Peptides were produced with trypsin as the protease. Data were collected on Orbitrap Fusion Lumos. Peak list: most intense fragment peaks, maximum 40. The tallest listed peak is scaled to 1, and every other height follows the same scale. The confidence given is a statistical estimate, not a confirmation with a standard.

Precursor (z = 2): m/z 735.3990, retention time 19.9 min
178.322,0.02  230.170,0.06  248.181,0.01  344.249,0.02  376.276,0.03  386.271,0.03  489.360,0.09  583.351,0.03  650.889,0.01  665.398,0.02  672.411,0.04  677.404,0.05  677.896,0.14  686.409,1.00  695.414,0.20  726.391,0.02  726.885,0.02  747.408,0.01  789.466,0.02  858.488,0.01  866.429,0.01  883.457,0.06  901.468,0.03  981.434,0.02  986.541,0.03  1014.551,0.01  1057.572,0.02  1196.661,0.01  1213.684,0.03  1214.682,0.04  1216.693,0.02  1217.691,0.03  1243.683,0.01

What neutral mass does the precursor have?
By the relation M = (m/z − 1.00728) × 2, M is 1468.783 Da.

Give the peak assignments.
y1 376.276; y2 489.360; y5 789.466; b1 386.271; b6 981.434; y6-H3PO4 858.488; y7-H3PO4 986.541; b3-H3PO4 583.351; b6-H3PO4 883.457; prec-H3PO4^2 686.409; prec-H2O^2 726.391; prec-NH3^2 726.885; tag ion 230.170

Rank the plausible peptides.
[TMT6plex]-RQS[Phospho]NADIK[TMT6plex]
Reliability: 99%

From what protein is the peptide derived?
Dedicator of cytokinesis protein 11 (Dock11, A2AF47), residues 795 to 802.

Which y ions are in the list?
y1, y2 and y5.

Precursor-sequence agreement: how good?
Referenced to the computed m/z of 735.3975, the error is +2.0 ppm.